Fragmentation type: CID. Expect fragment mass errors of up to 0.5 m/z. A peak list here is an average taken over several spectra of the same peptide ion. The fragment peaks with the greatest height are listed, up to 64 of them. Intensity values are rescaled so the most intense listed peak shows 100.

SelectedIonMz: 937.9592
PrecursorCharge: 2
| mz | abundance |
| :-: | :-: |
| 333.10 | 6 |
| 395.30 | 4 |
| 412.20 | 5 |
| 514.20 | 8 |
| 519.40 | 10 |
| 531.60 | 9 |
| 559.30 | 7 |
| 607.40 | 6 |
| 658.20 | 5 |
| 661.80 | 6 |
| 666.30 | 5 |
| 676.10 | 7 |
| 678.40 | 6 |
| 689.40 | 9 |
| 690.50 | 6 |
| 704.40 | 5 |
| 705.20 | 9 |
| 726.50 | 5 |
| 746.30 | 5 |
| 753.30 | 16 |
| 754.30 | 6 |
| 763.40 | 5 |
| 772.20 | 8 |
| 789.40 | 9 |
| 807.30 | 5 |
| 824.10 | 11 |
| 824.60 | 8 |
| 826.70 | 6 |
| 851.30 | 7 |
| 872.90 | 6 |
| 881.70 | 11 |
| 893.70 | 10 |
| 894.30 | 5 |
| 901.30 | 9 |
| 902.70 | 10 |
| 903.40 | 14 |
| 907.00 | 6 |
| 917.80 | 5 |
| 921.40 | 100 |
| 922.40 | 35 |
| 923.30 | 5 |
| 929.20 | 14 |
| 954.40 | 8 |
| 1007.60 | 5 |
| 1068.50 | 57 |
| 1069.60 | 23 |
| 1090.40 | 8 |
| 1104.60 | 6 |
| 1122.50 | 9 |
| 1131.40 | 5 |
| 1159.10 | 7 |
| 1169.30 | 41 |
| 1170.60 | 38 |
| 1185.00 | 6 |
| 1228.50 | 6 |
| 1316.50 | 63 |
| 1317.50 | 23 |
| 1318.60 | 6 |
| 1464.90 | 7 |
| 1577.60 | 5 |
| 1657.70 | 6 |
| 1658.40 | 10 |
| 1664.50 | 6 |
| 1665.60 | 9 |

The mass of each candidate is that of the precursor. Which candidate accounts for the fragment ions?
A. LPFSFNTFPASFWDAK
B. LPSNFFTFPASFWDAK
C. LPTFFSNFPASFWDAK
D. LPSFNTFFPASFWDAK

Final answer: B, LPSNFFTFPASFWDAK.

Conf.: 99%
Labelled peaks: 333.10 is y3 | 519.40 is y4 | 666.30 is y5 | 753.30 is y6 | 921.40 is y8 | 1068.50 is y9 | 1169.30 is y10 | 1316.50 is y11 | 1577.60 is y13 | 881.70 is y15^2+ | 412.20 is b4 | 559.30 is b5 | 954.40 is b8 | 1122.50 is b10 | 1657.70 is b14 | 903.40 is y8-18 | 395.30 is b4-17 | 689.40 is b6-17 | 1104.60 is b10-18 | 678.40 is a6 | 789.40 is b7-18 or y13^2+ | 824.10 is y7 or y14-18^2+ | 929.20 is precursor-18^2+ | 754.30 is y6 isotope | 922.40 is y8 isotope | 1069.60 is y9 isotope | 1317.50 is y11 isotope